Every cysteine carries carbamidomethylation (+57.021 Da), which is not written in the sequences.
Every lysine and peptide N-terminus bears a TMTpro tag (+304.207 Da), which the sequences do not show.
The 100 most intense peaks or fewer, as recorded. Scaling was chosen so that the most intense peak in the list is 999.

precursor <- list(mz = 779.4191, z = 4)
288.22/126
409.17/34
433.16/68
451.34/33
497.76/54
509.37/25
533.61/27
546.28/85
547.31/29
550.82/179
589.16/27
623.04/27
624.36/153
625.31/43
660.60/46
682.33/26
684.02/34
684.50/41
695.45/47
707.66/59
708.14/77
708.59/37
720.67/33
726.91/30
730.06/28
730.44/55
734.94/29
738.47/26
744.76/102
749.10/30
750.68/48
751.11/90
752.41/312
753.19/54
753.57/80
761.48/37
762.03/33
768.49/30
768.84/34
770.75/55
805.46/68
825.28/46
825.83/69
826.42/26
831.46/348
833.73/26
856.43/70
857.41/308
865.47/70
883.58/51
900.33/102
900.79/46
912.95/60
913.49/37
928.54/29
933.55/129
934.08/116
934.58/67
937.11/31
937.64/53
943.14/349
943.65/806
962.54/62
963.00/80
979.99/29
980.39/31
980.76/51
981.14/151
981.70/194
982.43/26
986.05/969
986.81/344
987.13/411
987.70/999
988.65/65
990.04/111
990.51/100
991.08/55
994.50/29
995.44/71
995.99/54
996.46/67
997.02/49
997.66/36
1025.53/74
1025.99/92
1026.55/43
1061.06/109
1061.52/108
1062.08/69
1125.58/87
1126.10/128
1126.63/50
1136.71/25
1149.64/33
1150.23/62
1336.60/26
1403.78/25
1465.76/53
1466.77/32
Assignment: GFDAGIEAALTDKVTAERDEELR
Confidence in the match: 99%
Modifications: only the fixed ones
Elemental formula: C122[13C]14H222N32[15N]4O46
Calculated mass: 3113.6490 Da
Precursor error: -0.5 ppm
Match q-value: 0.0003
Protein: Xaa-Pro aminopeptidase (KY5_3975, A0A291QC02)
Location: 187-209
Neutral mass: 3113.647 Da
Residues whose order the peaks leave open: G1-D3, T11-D12, K13-E17, R18-D19, L22-R23
Ions assigned: 288.22 y_2, 546.28 y_4, 547.31 y_4 isotope, 550.82 y_11+++, 624.36 b_3, 625.31 b_3 isotope, 695.45 b_4, 751.11 y_17+++, 752.41 b_5, 831.46 y_20+++, 857.41 b_19+++, 865.47 b_6, 900.33 b_20+++, 933.55 y_13++, 943.65 b_21+++, 981.14 b_22+++ or y_14-H2O++, 990.04 y_14++ or b_14-H2O++, 994.50 b_7, 1025.99 y_15++, 1061.06 y_16++, 1125.58 y_17++, 1136.71 b_9, 1149.64 b_17++, 1465.76 b_12, 1466.77 b_12 isotope

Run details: Sample origin: Streptomyces formicae. Sample conditions: material: whole-cell biomass; medium: SFM agar; time: 5 days growth. Digestion was done with trypsin. Mass spectrometer: Orbitrap Eclipse. Fragmentation method: CID. Fragments were measured at unit resolution, so match them within 0.5 m/z.